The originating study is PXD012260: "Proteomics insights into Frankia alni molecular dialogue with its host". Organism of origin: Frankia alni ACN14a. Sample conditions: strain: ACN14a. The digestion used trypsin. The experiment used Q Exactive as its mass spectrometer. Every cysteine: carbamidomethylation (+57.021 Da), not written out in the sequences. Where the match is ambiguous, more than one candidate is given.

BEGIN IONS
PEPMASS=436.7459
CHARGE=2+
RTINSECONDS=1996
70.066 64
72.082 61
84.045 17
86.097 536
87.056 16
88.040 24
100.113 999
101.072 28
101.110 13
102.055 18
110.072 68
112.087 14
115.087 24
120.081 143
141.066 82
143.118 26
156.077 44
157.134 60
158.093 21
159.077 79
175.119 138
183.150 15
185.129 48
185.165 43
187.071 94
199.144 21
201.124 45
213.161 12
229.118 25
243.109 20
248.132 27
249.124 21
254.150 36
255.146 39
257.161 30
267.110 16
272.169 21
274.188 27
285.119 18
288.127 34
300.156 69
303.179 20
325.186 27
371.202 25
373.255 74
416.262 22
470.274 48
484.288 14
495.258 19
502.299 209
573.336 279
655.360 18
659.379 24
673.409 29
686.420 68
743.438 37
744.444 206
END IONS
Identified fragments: imm. L/I (86.10); y5 (573.34); y4 (502.30); y1 (175.12); b2 (187.07); a2 (159.08); y3 (373.26); b3 (300.16); y6 (686.42); imm. V (72.08); y2-17 (257.16); y2 (274.19); imm. D (88.04); y1-17 (158.09); imm. E (102.06); imm. E-18 (84.05); y4-18 (484.29); imm. R-17 (112.09)
ID: ADLAEVVR (prob. 0.99)
Mods: none
Calculated mass: 871.4763 Da
Precursor error: +1.0 ppm
Backbone bonds with an ion: 6 of 7
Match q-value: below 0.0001
Observed mass: 871.477 Da